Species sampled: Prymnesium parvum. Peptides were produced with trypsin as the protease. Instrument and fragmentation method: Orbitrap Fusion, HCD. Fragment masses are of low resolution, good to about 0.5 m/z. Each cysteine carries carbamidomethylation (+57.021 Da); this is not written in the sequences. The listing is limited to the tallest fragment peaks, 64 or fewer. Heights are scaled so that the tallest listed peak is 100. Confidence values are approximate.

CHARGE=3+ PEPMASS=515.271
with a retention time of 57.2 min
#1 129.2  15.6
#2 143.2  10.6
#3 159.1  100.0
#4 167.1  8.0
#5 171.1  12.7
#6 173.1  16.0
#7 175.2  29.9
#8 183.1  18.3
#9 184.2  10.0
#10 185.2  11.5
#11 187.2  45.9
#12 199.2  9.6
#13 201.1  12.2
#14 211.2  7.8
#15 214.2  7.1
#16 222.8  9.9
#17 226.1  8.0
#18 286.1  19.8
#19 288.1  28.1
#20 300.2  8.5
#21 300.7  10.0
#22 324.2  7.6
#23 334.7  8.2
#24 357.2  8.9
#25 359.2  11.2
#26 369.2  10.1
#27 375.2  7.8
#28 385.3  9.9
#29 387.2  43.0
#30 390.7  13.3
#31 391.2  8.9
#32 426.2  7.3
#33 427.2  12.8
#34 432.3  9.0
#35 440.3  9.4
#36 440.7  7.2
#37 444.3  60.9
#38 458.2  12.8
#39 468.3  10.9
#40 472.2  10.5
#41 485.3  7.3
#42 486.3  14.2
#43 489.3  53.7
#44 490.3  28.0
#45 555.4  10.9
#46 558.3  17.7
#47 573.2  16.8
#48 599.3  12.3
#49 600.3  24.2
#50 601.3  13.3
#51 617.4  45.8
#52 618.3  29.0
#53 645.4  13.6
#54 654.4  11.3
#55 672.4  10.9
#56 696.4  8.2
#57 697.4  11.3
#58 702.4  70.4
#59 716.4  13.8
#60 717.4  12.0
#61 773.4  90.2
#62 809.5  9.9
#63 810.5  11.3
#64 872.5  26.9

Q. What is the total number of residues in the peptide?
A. 16 residues in total.

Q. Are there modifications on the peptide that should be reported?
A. Nope.

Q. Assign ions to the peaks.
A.
159.1 → a2+
175.2 → y1+
187.2 → b2+
222.8 → y4++
286.1 → b3+
359.2 → a4+
387.2 → b4+ or y8++
426.2 → y4-H2O+
427.2 → y4-NH3+
440.3 → b5-H2O+
444.3 → y4+
458.2 → b5+
486.3 → y10++
558.3 → y5+
573.2 → b6+
599.3 → b13++
645.4 → y6+
654.4 → b7-H2O+
672.4 → b7+
702.4 → y7+
773.4 → y8+
872.5 → y9+

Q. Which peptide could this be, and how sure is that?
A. SVVTADVVAGSNPTAR
Chance of being right: 0.99
Competing matches: none

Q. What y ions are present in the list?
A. y1, y4, y5, y6, y7, y8, y9 and y10.

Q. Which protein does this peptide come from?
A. 60S ribosomal protein L27 (AB1Y20_004269, A0AB34J9C9), residues 100 to 115.